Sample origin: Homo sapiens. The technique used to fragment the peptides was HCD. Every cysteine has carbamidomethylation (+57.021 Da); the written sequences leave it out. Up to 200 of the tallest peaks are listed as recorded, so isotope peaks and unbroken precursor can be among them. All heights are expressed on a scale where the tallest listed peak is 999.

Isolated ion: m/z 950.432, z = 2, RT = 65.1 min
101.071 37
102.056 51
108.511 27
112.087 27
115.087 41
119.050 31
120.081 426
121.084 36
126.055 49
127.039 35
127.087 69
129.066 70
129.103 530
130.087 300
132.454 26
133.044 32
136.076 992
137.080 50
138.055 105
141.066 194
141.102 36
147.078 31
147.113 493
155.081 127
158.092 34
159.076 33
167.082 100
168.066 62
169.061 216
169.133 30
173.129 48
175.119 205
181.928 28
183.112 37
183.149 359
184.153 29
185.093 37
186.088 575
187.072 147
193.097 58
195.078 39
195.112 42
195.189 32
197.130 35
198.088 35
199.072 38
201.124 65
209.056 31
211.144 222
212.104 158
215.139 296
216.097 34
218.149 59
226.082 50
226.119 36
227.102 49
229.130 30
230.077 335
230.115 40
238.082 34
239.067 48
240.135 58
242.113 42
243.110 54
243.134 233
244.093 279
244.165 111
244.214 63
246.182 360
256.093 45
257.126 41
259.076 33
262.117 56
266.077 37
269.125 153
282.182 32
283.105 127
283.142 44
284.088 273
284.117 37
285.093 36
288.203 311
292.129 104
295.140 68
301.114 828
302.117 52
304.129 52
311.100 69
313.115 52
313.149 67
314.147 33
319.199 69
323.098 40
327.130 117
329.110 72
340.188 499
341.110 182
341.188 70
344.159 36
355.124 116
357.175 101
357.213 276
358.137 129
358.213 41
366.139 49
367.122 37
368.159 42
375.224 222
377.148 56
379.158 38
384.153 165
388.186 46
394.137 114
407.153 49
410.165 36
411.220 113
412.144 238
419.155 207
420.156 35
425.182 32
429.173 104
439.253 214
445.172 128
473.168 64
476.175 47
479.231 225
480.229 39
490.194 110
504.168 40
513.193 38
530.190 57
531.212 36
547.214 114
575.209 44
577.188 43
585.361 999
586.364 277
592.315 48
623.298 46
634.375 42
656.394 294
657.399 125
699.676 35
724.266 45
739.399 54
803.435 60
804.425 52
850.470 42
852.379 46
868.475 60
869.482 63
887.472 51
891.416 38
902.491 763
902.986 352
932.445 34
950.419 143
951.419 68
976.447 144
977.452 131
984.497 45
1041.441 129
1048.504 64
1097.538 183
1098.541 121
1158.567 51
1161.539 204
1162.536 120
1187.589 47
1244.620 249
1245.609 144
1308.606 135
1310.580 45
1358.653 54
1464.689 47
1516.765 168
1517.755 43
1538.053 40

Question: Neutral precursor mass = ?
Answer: 1898.849 Da; that is (m/z − 1.00728) times 2.

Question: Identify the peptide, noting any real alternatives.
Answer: {"ANDAGYFNDEM(ox)APIEVK": "strong"}

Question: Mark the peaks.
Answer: 147.11 y1 | 246.18 y2 | 375.22 y3 | 585.36 y5 | 656.39 y6 | 803.44 y7 | 1161.54 y10 | 1308.61 y11 | 186.09 b2 | 301.11 b3 | 429.17 b5 | 129.10 y1-H2O | 130.09 y1-NH3 | 357.21 y3-H2O | 868.48 y8-CH4SO | 1244.62 y11-CH4SO | 169.06 b2-NH3 | 283.11 b3-H2O | 284.09 b3-NH3 | 355.12 b4-NH3 | 412.14 b5-NH3 | 575.21 b6-NH3 | 158.09 a2 | 950.42 p++ | 101.07 internal AG-CO | 129.07 internal AG | 159.08 internal DA-CO | 183.15 internal PI-CO | 187.07 internal DA | 211.14 internal PI | 215.14 internal IE-CO | 230.08 internal ND | 243.13 internal IE | 244.09 internal DAG | 262.12 internal FN | 282.18 internal API | 292.13 internal AGY | 340.19 internal PIE | 358.14 internal NDAG | 368.16 internal GYF | 377.15 internal FND | 407.15 internal DAGY | 425.18 internal YFN | 439.25 internal PIEV | 445.17 internal EM(ox)AP | 102.06 imm. E | 120.08 imm. F | 136.08 imm. Y | 121.08 imm. F M+1 | 137.08 imm. Y M+1 | 184.15 internal PI-CO M+1 | 285.09 b3-NH3 M+1 | 302.12 b3 M+1 | 341.19 internal PIE M+1 | 358.21 y3-H2O M+1 | 586.36 y5 M+1 | 657.40 y6 M+1 | 869.48 y8-CH4SO M+1 | 1162.54 y10 M+1

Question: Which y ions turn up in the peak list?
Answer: y1, y2, y3, y5, y6, y7, y10 and y11.

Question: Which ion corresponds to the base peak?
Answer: You are looking at y5 at m/z 585.361, which corresponds to the last 5 residues (PIEVK), charge 1+.

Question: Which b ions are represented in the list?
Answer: b2, b3 and b5.